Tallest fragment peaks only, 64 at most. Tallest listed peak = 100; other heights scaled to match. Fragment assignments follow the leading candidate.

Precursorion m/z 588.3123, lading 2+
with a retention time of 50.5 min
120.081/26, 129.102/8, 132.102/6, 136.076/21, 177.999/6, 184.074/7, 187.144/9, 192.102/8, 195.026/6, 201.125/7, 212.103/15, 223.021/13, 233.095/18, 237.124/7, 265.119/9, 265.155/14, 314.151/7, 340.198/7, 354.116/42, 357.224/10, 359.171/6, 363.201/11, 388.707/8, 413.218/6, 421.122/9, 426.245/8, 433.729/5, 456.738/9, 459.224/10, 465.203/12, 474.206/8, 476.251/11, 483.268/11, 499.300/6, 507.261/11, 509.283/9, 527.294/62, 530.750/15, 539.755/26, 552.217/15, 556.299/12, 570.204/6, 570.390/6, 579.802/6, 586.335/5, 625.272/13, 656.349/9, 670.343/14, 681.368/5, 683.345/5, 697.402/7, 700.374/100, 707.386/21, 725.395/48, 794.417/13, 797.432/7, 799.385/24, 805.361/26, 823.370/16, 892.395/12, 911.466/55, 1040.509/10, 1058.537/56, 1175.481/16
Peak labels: 700.37 -> b6+, 1058.54 -> b9+, 911.47 -> b8+, 120.08 -> imm. F, 265.16 -> y2+, 476.25 -> y4+, 459.22 -> y4-NH3+, 187.14 -> a2+, 797.43 -> b7+, 359.17 -> internal PNF, 579.80 -> prec-NH3++, 683.35 -> b6-NH3+, 586.34 -> b5+
Likeliest peptide: TLRNTNPNFV, probability 0.99
Modifications: none
Calculated mass: 1174.6095 Da
Bonds covered: 5 of 9
Observed mass: 1174.610 Da
Residues whose order the peaks leave open: T1-T5

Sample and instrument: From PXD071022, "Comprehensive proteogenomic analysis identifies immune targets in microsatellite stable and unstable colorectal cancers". Species of origin: Homo sapiens. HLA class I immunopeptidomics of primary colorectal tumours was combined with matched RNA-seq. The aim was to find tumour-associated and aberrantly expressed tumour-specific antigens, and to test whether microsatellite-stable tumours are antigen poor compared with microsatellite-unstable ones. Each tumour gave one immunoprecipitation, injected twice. The workflow contained no protease digestion step. Spectrometer: Orbitrap Ascend.